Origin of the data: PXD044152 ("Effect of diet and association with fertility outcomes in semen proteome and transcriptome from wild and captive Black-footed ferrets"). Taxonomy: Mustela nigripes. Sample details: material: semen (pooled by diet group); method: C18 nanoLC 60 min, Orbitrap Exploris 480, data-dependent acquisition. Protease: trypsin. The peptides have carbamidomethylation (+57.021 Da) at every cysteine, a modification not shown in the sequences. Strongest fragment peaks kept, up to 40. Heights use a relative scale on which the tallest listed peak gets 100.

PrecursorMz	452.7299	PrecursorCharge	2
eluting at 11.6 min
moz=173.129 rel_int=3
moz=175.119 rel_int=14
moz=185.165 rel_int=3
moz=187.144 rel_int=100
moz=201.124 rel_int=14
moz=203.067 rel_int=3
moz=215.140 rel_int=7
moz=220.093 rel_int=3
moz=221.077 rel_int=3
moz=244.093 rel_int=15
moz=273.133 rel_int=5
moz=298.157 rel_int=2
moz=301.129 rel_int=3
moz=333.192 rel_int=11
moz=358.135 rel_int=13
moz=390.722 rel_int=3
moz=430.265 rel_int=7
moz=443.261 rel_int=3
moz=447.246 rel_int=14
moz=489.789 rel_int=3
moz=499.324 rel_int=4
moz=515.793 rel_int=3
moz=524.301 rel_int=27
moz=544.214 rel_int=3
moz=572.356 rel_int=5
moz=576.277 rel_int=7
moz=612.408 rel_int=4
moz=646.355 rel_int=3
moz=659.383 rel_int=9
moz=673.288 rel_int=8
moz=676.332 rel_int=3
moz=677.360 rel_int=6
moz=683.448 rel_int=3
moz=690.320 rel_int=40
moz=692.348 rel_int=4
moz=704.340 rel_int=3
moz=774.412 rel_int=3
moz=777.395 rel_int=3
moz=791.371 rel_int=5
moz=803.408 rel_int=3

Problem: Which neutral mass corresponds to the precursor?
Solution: Mass (neutral) 903.445 Da, computed as (m/z − 1.00728) × 2.

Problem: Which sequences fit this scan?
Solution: TINENWK
Confidence: 0.90
Other possibilities: none in contention

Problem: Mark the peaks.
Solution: 187.144 [a(2)], 215.140 [b(2)], 244.093 [internal-NE], 273.133 [internal-NW-CO], 301.129 [internal-NW], 333.192 [y(2)], 358.135 [internal-NEN], 544.214 [internal-NENW], 576.277 [y(4)], 673.288 [y(5)-NH3], 690.320 [y(5)], 803.408 [y(6)]

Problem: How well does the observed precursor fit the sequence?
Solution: The calculated m/z equals 452.7298; accordingly, the error equals +0.2 ppm.

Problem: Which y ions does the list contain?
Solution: y2, y4, y5 and y6.

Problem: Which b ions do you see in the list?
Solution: b2.

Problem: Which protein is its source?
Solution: Transcription factor A, mitochondrial (TFAM, M3YG75, Mustela putorius), residues 184 to 190; the same sequence is also encoded elsewhere (other genes: 1).